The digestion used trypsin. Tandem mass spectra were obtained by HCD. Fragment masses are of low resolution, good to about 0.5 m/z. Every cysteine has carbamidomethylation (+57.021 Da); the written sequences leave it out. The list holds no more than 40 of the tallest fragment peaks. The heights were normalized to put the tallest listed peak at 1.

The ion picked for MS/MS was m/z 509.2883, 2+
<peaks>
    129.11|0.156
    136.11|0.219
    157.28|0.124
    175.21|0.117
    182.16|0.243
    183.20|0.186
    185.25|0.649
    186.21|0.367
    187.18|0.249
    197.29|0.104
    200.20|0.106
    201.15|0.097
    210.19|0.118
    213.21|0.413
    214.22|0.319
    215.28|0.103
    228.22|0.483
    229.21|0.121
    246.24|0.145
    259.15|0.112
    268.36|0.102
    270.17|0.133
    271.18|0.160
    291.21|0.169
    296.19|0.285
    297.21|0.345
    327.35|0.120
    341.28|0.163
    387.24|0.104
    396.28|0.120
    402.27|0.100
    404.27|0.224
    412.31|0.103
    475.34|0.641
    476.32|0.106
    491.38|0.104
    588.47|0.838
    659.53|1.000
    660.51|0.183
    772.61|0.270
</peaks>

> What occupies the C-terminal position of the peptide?
R = arginine.

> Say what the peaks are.
y1-H2O (157.28), y1 (175.21), b3-H2O (228.22), b3 (246.24), b4-H2O (341.28), y3 (404.27), b5-H2O (412.31), y4 (475.34), y4 isotope (476.32), y5 (588.47), y6 (659.53), y6 isotope (660.51), y7 (772.61)

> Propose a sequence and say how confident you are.
GSTLALAQTR
Confidence: firm, 99%